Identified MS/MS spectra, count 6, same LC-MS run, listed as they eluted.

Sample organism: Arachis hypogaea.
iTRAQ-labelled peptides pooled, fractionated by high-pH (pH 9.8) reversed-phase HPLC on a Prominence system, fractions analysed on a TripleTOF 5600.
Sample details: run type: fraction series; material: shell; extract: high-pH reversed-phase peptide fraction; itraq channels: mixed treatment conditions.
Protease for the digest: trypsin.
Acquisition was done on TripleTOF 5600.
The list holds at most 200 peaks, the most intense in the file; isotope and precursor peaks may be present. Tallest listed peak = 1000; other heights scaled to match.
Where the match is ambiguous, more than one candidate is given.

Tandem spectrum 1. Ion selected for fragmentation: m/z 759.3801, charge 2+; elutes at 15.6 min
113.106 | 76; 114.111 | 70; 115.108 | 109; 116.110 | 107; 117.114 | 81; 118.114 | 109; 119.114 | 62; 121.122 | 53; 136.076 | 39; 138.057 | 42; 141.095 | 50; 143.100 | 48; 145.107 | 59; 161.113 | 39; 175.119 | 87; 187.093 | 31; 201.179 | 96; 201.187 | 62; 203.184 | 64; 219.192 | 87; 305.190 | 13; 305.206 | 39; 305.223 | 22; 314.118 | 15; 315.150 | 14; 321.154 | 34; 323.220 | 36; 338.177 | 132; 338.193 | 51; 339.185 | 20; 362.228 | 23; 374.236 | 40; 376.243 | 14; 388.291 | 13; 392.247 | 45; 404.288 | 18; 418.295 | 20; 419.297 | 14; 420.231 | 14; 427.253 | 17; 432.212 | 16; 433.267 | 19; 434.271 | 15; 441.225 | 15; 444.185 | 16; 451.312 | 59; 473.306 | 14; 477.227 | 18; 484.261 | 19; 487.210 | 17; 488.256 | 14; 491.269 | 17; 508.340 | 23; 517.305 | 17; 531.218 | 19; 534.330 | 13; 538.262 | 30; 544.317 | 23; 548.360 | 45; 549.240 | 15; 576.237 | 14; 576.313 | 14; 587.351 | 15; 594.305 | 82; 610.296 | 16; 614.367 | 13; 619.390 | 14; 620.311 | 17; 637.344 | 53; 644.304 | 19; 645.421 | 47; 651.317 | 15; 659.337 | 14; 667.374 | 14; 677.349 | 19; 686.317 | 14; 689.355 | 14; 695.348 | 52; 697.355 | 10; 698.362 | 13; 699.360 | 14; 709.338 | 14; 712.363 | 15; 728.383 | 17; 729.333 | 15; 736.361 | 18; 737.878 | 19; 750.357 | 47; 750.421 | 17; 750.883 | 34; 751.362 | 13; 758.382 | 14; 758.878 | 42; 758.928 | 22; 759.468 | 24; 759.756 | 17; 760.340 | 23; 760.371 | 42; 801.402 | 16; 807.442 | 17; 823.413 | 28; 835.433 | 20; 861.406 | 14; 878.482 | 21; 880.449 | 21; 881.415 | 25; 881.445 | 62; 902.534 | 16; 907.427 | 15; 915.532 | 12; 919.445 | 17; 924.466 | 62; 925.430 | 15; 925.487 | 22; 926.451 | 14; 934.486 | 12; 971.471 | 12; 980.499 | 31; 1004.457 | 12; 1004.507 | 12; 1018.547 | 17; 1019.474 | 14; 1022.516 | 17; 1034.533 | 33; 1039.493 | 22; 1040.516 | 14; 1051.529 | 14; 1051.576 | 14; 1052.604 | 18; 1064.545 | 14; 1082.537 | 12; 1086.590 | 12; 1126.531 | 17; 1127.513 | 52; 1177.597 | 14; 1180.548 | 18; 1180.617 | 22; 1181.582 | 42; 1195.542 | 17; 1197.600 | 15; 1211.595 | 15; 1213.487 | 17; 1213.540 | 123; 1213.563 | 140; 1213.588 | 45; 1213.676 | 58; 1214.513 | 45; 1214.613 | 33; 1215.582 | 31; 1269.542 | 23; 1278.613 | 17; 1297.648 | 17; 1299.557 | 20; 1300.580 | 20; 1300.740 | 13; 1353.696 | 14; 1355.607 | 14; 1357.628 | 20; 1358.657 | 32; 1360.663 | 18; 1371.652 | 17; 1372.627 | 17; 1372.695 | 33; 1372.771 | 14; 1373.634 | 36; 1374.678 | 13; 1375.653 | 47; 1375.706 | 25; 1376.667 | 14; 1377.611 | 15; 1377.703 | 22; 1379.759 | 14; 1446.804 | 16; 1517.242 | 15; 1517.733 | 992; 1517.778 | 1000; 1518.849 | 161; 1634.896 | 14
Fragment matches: 175.119 y1 +R; 338.177 y2 +Y; 538.262 y4 +AE; 637.344 y5 +V; 823.413 y6 +W; 924.466 y7 +T; 1039.493 y8 +D; 1126.531 y9 +S; 392.247 b1 +[+304.2054]-S; 594.305 b3 +SD; 695.348 b4 +T; 881.445 b5 +W; 980.499 b6 +V; 1051.529 b7 +A; 321.154 y2-NH3; 620.311 y5-NH3; 907.427 y7-NH3; 677.349 b4-H2O; 750.883 precursor-NH3 2+; 136.076 Imm-Y; 113.106 reporter; 114.111 reporter; 115.108 reporter; 116.110 reporter; 117.114 reporter; 118.114 reporter; 119.114 reporter; 121.122 reporter
Interpretation: [+304.2054]-SSDTWVAEYR
Confidence: 0.90
Also possible: nothing close

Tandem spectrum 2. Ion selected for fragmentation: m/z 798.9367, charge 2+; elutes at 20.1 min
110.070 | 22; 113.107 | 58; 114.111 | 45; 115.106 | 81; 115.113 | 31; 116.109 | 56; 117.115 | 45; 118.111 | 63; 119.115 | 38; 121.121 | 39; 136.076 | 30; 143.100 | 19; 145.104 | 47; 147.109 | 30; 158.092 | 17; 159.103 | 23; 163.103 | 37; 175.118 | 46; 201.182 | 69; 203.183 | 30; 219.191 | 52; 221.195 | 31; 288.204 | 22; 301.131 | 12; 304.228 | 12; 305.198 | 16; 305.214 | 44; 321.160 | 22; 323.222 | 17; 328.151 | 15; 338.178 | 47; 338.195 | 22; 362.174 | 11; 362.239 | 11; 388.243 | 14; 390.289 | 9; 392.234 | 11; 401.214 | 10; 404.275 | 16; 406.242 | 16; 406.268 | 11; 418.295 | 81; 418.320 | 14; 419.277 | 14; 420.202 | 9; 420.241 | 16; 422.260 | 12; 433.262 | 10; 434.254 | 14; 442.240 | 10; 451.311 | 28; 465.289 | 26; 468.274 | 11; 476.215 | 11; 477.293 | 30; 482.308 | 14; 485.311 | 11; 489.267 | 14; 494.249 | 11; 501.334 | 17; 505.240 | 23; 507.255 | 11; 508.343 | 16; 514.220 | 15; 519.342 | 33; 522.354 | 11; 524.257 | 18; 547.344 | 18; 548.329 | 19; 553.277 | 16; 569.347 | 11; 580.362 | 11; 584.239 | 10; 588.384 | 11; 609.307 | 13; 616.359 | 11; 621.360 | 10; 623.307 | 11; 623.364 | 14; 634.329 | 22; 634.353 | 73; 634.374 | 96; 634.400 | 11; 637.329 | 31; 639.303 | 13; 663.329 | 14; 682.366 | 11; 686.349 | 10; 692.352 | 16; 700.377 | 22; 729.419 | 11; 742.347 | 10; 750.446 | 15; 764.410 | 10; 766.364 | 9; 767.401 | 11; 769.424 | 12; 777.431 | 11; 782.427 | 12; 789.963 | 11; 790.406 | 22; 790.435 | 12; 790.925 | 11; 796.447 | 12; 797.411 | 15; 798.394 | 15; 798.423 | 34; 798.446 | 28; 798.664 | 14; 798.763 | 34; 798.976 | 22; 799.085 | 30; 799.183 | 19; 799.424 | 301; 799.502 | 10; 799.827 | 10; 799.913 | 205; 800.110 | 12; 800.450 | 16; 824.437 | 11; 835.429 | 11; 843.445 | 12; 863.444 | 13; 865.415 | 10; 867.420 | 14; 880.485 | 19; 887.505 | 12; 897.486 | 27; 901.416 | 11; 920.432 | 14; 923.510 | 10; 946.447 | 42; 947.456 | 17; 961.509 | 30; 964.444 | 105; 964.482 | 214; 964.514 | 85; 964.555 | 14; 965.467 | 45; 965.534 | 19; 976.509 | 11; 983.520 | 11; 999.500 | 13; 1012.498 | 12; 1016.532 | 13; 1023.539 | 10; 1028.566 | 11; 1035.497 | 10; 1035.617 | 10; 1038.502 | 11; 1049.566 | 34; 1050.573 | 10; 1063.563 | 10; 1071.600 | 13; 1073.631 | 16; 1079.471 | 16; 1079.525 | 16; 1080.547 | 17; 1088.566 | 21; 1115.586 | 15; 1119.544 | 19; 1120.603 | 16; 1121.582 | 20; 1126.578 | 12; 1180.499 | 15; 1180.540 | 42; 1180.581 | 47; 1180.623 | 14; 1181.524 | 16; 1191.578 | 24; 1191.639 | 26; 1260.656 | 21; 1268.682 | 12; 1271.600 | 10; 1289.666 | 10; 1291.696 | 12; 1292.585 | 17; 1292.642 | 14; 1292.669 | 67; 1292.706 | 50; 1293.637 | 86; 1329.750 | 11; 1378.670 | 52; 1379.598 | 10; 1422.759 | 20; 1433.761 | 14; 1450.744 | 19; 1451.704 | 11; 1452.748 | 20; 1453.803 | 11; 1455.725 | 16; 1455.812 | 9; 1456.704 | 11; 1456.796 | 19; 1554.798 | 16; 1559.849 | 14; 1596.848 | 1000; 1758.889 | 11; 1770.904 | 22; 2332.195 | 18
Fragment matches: 175.118 y1 +R; 288.204 y2 +I; 482.308 y4 +PP; 569.347 y5 +S; 700.377 y6 +M; 1049.566 y9 +SYV; 1120.603 y10 +A; 1191.639 y11 +A; 406.268 b1 +[+304.2054]-T; 477.293 b2 +A; 548.329 b3 +A; 897.486 b6 +SYV; 1115.586 b8 +MS; 1422.759 b11 +PPI; 158.092 y1-NH3; 465.289 y4-NH3; 682.366 y6-H2O; 782.427 y7-NH3; 790.435 precursor-NH3 2+; 136.076 Imm-Y; 305.214 cleaved tag; 113.107 reporter; 114.111 reporter; 115.106 reporter; 115.113 reporter; 116.109 reporter; 117.115 reporter; 118.111 reporter; 119.115 reporter; 121.121 reporter; 1050.573 y9 M+1
Interpretation: [+304.2054]-TAASYVMSPPIR
Confidence: 0.90
Also possible: nothing close

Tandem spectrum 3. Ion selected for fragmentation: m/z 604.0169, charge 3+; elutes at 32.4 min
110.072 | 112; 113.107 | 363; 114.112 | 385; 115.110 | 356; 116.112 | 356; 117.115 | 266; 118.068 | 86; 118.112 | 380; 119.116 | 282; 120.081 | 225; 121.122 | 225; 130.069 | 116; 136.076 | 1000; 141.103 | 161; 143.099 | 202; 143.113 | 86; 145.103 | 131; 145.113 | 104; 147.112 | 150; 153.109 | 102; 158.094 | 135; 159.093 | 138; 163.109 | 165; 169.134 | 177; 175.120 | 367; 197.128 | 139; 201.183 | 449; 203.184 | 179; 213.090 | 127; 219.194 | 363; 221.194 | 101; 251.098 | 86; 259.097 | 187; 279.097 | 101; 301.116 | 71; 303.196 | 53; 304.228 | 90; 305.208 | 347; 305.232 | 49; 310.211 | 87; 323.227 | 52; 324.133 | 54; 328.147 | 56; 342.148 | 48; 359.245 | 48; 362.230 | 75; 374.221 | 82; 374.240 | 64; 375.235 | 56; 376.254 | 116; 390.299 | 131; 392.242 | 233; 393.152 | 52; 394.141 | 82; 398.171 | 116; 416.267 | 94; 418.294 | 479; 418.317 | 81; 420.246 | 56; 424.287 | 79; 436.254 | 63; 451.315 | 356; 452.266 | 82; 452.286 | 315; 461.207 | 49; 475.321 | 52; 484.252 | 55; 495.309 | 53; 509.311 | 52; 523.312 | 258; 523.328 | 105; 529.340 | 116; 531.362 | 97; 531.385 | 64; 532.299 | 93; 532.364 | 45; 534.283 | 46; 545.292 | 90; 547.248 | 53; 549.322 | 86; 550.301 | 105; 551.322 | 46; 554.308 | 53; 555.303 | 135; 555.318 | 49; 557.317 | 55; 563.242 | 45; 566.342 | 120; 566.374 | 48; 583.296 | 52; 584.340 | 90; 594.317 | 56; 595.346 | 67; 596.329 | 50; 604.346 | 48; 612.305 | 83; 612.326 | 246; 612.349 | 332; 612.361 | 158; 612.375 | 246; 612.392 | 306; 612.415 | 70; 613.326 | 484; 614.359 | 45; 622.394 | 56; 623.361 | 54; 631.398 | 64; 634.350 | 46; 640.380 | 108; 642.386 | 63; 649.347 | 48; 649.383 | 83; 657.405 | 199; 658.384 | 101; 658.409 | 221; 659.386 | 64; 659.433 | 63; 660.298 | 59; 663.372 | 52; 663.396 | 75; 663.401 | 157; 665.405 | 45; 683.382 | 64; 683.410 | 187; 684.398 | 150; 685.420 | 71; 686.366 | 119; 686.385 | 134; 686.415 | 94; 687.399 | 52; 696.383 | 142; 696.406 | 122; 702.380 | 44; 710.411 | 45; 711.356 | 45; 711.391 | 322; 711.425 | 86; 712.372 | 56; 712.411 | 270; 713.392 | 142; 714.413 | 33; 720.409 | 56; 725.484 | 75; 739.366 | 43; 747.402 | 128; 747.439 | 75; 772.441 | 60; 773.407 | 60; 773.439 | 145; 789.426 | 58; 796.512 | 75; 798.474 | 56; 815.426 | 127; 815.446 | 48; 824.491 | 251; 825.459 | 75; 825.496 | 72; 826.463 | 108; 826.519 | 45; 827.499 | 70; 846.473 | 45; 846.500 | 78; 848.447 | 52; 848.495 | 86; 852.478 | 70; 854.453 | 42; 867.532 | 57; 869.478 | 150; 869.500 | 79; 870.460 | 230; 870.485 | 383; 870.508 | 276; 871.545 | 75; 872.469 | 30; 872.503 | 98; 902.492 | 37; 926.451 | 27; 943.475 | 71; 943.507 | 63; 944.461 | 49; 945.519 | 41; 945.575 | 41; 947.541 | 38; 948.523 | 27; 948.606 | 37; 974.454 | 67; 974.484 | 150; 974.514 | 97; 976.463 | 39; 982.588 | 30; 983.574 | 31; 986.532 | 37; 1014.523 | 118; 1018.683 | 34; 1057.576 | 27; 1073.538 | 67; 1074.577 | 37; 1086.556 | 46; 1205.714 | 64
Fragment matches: 175.120 y1 +R; 416.267 y4 +IAG; 612.375 y6 +PV; 725.484 y7 +I; 796.512 y8 +A; 867.532 y9 +A; 452.286 b1 +[+304.2054]-F; 523.312 b2 +A; 686.385 b3 +Y; 815.426 b4 +E; 943.475 b5 +Q; 1014.523 b6 +A; 158.094 y1-NH3; 554.308 y11-NH3 2+; 926.451 b5-NH3; 424.287 a1; 658.384 a3; 986.532 a6; 136.076 Imm-Y; 113.107 reporter; 114.112 reporter; 115.110 reporter; 116.112 reporter; 117.115 reporter; 118.112 reporter; 119.116 reporter; 121.122 reporter; 659.386 a3 M+1
Interpretation: [+304.2054]-FAYEQAAIPVIAGR
Confidence: 0.90
Also possible: nothing close

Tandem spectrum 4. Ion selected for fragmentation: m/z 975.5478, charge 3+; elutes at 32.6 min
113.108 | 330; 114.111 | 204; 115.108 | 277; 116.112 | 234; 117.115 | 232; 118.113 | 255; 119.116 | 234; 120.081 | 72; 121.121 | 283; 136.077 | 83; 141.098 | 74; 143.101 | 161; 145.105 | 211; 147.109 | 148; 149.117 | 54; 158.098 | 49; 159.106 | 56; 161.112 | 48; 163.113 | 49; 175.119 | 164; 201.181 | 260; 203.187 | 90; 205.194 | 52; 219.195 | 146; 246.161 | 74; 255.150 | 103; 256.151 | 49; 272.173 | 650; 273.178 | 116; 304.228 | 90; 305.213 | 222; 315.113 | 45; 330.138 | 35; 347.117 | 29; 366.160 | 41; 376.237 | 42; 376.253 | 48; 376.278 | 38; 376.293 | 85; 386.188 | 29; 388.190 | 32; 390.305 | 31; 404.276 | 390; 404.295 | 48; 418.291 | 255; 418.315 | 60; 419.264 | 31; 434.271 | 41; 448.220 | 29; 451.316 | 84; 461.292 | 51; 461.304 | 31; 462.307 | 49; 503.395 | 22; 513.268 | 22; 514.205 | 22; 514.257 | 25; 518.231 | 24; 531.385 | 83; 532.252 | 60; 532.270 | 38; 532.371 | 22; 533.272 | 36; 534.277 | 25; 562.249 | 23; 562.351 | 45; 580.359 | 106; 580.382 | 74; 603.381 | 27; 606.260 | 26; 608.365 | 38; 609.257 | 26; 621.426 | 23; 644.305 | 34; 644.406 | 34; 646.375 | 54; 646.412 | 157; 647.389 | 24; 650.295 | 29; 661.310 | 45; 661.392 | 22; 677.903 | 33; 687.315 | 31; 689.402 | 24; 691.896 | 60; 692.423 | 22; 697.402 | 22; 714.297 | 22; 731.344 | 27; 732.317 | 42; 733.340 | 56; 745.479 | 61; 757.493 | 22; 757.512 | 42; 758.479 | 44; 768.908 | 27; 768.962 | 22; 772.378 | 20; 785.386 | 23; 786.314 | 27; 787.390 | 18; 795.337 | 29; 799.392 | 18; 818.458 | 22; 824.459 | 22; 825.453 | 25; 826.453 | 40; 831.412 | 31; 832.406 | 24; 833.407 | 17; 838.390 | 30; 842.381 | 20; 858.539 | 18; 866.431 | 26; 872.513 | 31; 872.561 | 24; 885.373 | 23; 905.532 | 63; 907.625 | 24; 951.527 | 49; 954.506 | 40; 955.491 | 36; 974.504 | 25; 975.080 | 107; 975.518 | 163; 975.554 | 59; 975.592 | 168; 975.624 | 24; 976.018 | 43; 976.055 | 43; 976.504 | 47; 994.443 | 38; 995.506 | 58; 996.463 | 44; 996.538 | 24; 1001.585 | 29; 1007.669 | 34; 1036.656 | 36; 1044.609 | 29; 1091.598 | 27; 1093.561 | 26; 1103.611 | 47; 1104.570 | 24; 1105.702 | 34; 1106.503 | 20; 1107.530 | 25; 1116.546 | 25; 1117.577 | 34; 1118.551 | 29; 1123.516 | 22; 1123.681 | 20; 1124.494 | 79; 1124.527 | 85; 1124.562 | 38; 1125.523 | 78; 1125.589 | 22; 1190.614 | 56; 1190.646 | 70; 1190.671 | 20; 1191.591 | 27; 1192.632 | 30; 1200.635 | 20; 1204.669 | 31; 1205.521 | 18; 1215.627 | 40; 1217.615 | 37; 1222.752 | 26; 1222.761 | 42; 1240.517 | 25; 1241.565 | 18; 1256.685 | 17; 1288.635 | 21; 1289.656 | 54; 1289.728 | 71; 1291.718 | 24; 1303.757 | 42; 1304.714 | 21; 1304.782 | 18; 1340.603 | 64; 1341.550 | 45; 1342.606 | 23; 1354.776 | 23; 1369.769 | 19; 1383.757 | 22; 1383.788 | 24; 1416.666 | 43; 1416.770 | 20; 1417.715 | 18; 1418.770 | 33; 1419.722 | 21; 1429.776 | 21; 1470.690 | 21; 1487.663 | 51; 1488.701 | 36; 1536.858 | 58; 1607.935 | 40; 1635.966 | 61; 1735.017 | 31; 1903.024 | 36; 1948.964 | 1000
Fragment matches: 175.119 y1 +R; 246.161 y2 +A; 644.406 y6; 757.493 y7 +I; 872.513 y8 +D; 1190.614 y11 +SC[+57.0215]A; 376.253 b1 +[+304.2054]-A; 907.625 b3 +K[+304.2054]V; 1036.656 b4 +E; 1123.681 b5 +S; 562.351 b5 2+; 1222.761 b6 +V; 691.896 b7 2+ +C[+57.0215]; 1536.858 b9 +PG; 1635.966 b10 +V; 818.458 b10 2+; 1735.017 b11 +V; 1289.728 b19 2+; 1105.702 b5-H2O; 603.381 b6-NH3 2+; 1607.935 a10; 305.213 cleaved tag; 113.108 reporter; 114.111 reporter; 115.108 reporter; 116.112 reporter; 117.115 reporter; 118.113 reporter; 119.116 reporter; 121.121 reporter
Interpretation: [+304.2054]-AK[+304.2054]VESVC[+57.0215]PGVVSC[+57.0215]ADILAITAR
Confidence: 0.90
Also possible: nothing close
Likely co-fragmented peptide: [+304.2054]-VGFTDEYVAEMEPR/2 at m/z 973.98, with 272.173 y2; 461.304 b2; 532.252 y4; 1116.546 b7; 1123.516 y9; 1215.627 b8

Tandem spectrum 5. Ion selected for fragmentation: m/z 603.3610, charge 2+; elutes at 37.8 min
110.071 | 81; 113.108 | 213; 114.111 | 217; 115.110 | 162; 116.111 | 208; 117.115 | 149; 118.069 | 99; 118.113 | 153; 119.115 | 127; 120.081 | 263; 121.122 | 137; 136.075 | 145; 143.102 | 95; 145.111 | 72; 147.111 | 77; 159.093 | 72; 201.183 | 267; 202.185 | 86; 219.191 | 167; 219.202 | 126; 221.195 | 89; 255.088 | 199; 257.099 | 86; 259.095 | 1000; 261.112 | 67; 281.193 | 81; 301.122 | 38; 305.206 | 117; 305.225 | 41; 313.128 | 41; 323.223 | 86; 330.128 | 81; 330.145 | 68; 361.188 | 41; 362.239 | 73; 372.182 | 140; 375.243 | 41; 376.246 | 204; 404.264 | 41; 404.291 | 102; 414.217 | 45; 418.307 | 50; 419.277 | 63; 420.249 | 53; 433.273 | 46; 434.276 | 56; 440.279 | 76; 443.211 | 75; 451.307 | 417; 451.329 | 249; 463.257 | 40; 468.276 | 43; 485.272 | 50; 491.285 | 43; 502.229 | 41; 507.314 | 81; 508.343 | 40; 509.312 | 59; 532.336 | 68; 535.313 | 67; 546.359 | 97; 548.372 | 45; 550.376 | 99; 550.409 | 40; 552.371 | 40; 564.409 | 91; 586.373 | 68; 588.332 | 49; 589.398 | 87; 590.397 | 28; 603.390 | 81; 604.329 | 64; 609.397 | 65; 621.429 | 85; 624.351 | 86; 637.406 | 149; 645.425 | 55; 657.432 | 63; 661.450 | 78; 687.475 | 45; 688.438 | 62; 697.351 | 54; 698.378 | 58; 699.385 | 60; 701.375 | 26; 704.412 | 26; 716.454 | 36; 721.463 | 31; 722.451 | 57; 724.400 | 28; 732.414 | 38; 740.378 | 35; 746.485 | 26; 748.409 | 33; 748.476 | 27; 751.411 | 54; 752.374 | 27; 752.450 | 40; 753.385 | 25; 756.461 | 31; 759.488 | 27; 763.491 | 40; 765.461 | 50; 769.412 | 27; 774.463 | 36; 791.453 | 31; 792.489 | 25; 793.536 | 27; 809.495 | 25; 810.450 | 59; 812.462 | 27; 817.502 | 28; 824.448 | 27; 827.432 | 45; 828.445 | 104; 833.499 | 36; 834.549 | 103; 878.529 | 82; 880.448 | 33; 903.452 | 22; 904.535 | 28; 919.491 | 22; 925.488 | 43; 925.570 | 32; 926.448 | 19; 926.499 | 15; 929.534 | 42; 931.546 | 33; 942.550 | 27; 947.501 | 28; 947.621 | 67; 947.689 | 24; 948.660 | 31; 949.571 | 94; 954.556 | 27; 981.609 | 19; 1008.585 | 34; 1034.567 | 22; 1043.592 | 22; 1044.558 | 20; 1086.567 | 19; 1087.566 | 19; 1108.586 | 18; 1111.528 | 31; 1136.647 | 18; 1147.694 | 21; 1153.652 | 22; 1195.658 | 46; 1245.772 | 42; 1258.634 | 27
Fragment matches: 451.329 y1 +K[+304.2054]; 564.409 y2 +L; 763.491 y4 +AQ; 834.549 y5 +A; 947.621 y6 +I; 259.095 b2 +[+42.0106]-ES; 372.182 b3 +I; 443.211 b4 +A; 746.485 y4-NH3; 817.502 y5-NH3; 509.312 y7-NH3 2+; 113.108 reporter; 114.111 reporter; 115.110 reporter; 116.111 reporter; 117.115 reporter; 118.113 reporter; 119.115 reporter; 121.122 reporter
Interpretation: [+42.0106]-ESIAAQLK[+304.2054]
Confidence: 0.90
Also possible: nothing close

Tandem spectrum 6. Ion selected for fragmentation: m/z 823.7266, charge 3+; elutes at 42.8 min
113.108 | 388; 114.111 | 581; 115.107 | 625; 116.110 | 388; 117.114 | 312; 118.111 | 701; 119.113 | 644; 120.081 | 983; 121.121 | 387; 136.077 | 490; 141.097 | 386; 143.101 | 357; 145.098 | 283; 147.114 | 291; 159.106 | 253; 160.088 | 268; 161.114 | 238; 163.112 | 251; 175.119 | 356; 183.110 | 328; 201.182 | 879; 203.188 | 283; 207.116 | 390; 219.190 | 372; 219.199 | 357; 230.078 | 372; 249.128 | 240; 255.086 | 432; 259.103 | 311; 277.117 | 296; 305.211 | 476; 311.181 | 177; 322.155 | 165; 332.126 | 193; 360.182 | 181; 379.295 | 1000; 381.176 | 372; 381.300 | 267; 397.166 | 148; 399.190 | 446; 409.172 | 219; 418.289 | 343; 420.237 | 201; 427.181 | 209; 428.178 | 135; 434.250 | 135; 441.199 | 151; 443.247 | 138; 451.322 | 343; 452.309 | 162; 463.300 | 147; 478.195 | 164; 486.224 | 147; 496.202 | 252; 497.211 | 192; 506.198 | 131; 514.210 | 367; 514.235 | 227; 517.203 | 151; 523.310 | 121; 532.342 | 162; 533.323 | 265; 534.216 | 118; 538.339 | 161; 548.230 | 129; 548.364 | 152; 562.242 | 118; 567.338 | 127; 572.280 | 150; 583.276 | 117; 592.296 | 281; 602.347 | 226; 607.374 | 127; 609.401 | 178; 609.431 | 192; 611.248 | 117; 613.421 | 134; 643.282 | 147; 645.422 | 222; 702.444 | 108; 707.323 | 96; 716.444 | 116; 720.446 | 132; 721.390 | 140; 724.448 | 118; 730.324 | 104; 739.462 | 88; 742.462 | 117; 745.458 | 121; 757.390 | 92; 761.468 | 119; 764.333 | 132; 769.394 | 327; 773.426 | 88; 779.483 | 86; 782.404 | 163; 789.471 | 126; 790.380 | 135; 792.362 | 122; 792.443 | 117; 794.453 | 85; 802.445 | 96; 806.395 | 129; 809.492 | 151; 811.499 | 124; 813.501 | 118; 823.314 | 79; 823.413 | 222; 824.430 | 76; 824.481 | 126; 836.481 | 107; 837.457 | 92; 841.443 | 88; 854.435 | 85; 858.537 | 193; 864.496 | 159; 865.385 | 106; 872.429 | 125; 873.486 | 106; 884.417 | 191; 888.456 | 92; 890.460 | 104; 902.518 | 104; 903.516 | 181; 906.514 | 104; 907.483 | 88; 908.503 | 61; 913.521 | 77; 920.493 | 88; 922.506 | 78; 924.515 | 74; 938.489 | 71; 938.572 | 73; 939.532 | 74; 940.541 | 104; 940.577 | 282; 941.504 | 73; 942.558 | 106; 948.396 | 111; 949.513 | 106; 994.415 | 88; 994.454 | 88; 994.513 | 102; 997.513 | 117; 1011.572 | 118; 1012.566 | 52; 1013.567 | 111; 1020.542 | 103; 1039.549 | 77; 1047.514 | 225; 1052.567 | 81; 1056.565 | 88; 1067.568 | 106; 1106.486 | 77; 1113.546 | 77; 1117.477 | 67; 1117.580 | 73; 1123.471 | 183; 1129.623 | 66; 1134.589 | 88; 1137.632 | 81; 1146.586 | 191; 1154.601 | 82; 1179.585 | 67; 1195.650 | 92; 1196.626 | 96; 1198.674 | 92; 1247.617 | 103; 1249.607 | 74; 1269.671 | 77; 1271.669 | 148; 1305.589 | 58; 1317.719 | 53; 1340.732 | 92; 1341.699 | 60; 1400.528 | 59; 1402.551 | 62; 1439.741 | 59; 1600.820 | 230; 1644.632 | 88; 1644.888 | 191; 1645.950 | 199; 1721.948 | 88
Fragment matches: 175.119 y1 +R; 769.394 y6; 884.417 y7 +D; 1247.617 y10 +TVY; 420.237 b1 +[+304.2054]-D; 592.296 b3 +GD; 707.323 b4 +D; 764.333 b5 +G; 865.385 b6 +T; 994.415 b7 +E; 1123.471 b8 +E; 1305.589 b10-H2O; 136.077 Imm-Y; 305.211 cleaved tag; 113.108 reporter; 114.111 reporter; 115.107 reporter; 116.110 reporter; 117.114 reporter; 118.111 reporter; 119.113 reporter; 121.121 reporter
Interpretation: [+304.2054]-DGDDGTEEVTVYDYFVNAR
Confidence: 0.90
Also possible: nothing close